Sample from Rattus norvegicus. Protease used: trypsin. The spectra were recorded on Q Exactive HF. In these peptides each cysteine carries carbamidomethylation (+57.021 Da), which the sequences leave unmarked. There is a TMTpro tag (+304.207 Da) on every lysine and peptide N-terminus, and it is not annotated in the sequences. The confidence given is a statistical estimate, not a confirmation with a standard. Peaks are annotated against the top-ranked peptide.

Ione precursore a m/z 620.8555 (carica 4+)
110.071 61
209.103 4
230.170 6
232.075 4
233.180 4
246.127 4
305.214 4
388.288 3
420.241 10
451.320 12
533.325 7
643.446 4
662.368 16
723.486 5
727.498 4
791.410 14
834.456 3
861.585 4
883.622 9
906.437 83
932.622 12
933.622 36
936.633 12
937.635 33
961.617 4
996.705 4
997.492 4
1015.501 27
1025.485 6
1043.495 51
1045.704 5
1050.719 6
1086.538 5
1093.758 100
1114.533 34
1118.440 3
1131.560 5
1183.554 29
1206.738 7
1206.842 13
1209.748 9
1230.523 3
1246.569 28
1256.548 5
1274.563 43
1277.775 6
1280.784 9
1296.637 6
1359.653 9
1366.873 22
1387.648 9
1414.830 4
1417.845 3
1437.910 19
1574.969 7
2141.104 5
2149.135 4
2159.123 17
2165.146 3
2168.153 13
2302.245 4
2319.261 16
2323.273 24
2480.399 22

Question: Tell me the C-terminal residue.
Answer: K = lysine.

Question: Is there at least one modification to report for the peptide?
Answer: None.

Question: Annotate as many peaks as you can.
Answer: y4+ = 1093.758; b5+ = 906.437; Imm-H = 110.071; b6+ = 1043.495; b8+ = 1274.563; b7+ = 1114.533; a8+ = 1246.569; a6+ = 1015.501; precursor+ = 2480.399; y6+ = 1366.873; y7+ = 1437.910; b3+ = 662.368; b4+ = 791.410; y5+ = 1206.842; y1+ = 451.320; b1+ = 420.241; a9+ = 1359.653; b9+ = 1387.648; y2+ = 883.622; b2+ = 533.325; y8+ = 1574.969; b6-H2O+ = 1025.485; a7+ = 1086.538; b8-H2O+ = 1256.548; y3+ = 996.705; tag ion = 305.214; internal PIK = 643.446; internal AC = 232.075; internal HA = 209.103

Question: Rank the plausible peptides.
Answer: DLEEDHACIPIKK (very high)

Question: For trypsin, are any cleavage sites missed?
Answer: 1 altogether: after K12.

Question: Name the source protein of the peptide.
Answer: Elongation factor 2 (Eef2, P05197), residues 560 to 572 (not unique: other genes encoding it, 1).